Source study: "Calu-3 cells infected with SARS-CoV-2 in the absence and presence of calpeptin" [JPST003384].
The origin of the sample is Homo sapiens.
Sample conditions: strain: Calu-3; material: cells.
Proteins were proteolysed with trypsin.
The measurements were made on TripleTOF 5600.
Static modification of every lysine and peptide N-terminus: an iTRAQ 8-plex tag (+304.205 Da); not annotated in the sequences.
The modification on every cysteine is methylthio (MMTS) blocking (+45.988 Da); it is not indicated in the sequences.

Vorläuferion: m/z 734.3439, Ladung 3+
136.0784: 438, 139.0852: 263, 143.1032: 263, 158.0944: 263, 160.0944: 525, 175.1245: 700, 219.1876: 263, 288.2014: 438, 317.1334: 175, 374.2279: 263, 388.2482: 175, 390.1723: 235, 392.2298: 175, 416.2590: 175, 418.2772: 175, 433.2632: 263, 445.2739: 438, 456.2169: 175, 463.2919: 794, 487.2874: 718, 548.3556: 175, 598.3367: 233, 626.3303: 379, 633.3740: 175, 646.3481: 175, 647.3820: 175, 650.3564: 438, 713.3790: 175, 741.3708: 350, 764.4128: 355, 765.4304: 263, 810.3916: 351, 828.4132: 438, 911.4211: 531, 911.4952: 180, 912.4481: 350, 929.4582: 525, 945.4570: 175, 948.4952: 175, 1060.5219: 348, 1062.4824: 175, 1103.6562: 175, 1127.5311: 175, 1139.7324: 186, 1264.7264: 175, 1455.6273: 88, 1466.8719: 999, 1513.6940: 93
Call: SAYDSTMETM[+15.9949]NYAQIR (0.75); alternatively SAYDSTM[+15.9949]ETMNYAQIR (0.25)
Localization is not certain.
Protein: ATP-citrate synthase (ACLY, P53396)
Precursor neutral mass: 2200.010 Da
Fragment ions (top candidate): [(136.08, "imm(Y)"), (158.09, "y1-NH3"), (288.20, "y2"), (416.26, "y3"), (445.27, "b2-H2O"), (456.22, "y7^2"), (650.36, "y5"), (713.38, "a4"), (741.37, "b4"), (764.41, "y6"), (810.39, "b5-H2O"), (828.41, "b5"), (929.46, "b6")]